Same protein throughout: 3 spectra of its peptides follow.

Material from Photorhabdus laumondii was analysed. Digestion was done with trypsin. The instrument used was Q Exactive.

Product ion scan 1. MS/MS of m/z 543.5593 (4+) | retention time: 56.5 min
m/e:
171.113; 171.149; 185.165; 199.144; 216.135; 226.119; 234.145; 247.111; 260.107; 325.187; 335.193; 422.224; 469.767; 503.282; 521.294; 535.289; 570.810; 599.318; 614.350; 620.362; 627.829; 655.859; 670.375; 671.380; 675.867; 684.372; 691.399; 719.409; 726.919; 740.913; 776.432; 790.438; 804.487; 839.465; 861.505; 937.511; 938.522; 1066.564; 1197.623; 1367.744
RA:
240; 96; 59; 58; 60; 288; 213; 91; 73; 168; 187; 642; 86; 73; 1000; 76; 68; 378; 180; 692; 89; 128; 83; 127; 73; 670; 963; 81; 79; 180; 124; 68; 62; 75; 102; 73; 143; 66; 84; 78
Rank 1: KKDELPQVMAGLGIAVVSTSK
Confidence: secure, 99%
Peaks accounted for: y5+ 521.29 | y7+ 691.40 | y6+ 620.36 | b13++ 684.37 | y4+ 422.22 | b11++ 599.32 | internal PQ 226.12 | internal GL 171.11 | y2+ 234.15 | y3+ 335.19 | b14++ 740.91 | b5+ 614.35 | internal PQV 325.19 | b8+ 938.52 | b12++ 655.86 | b15++ 776.43 | y9+ 861.51 | internal VV-CO 171.15 | b8++ 469.77 | b11+ 1197.62 | b13+ 1367.74 | b9++ 535.29 | b7+ 839.47 | y5-H2O+ 503.28 | internal MAG 260.11 | b10++ 570.81 | y8+ 804.49 | y2-H2O+ 216.14 | internal VV 199.14

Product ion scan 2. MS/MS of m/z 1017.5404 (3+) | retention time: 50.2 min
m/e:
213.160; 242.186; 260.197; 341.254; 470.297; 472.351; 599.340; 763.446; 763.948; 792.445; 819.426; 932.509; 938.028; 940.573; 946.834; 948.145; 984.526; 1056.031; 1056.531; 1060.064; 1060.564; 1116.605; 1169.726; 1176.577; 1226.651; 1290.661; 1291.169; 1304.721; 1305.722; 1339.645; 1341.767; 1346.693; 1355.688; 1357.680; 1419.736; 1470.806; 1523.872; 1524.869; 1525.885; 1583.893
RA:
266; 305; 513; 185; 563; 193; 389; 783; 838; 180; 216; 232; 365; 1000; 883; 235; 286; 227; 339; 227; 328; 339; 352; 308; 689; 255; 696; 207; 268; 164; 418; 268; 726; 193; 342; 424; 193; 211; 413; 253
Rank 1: VLKEEGYIEDYKIEGDTKPELELVLK
Confidence: probable, 90%
Peaks accounted for: y8+ 940.57 | y24+++ 946.83 | y23++ 1355.69 | y22++ 1291.17 | y21++ 1226.65 | b4+ 470.30 | y2+ 260.20 | y13+ 1470.81 | y12+ 1341.77 | b5+ 599.34 | y16++ 938.03 | y24++ 1419.74 | y19++ 1116.61 | b18++ isotope 1056.53 | y18++ isotope 1060.56 | b10+ 1176.58 | y2-H2O+ 242.19 | y25+++ 984.53 | b23++ 1346.69 | b2+ 213.16 | y14+ 1583.89 | b8+ 932.51 | y18++ 1060.06 | b18++ 1056.03 | b7+ 819.43 | y4+ 472.35 | b3+ 341.25 | y14++ 792.45 | b11+ 1339.65

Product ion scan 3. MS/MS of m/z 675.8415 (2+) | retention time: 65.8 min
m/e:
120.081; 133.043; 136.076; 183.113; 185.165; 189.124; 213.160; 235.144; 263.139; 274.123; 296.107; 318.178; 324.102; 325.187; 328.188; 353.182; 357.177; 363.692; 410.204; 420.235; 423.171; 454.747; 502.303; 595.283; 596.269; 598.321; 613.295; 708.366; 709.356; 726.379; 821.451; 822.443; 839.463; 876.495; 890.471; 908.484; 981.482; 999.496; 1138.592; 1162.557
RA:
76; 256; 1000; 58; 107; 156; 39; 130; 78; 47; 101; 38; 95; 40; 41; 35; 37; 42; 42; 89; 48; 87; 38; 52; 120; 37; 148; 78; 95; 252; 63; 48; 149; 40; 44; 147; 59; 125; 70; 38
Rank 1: QAGLGGEILC[Carbamidomethyl]YVA
Confidence: secure, 99%
Peaks accounted for: Imm-Y 136.08 | Imm-C(cam) 133.04 | b8+ 726.38 | y2+ 189.12 | b9+ 839.46 | b7+ 613.30 | internal YV-CO 235.14 | b10+ 999.50 | b7-NH3+ 596.27 | internal C[Carbamidomethyl]Y-CO 296.11 | b8-NH3+ 709.36 | internal C[Carbamidomethyl]Y 324.10 | internal YV 263.14 | b8-H2O+ 708.37 | b9-H2O+ 821.45 | b7-H2O+ 595.28 | b9-NH3+ 822.44 | internal C[Carbamidomethyl]YV 423.17 | internal LC[Carbamidomethyl] 274.12 | b5-NH3+ 410.20 | b11+ 1162.56 | internal LGGE 357.18 | b4-NH3+ 353.18
Probably mixed in: IVDFGAFVAIGGGK (2+, m/z 675.88): b2+ 213.16 | y4+ 318.18 | b3+ 328.19 | y6+ 502.30 | y10+ 876.50 | y12+ 1138.59

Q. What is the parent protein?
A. Small ribosomal subunit protein uS8 (rpsH, Q7MYG5).

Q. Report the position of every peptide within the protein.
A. VLKEEGYIEDYKIEGDTKPELELVLK (39-64), KKDELPQVMAGLGIAVVSTSK (88-108), QAGLGGEILCYVA (118-130).

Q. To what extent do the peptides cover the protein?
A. They cover 60 of 130 residues (46%).